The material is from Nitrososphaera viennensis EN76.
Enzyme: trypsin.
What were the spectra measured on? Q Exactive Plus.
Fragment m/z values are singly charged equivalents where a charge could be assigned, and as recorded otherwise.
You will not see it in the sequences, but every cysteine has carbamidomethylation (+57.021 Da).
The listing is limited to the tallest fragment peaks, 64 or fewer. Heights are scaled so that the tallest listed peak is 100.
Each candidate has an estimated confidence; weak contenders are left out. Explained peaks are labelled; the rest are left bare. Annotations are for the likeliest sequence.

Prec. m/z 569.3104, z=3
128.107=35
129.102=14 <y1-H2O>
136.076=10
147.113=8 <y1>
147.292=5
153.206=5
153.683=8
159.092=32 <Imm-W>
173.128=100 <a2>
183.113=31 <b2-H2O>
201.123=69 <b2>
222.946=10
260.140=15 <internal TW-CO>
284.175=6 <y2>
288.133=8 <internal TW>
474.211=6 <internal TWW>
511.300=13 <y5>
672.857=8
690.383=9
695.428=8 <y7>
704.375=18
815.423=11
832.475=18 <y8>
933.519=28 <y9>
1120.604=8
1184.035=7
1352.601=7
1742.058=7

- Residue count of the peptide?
  Residue count: 15.

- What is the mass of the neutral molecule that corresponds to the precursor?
  1704.909 Da, the result of (m/z minus 1.00728) times 3.

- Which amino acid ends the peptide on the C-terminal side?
  That is lysine (K).

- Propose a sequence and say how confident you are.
  1. VTVTWWTHAIGGLHK: 0.99

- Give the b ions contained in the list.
  b2.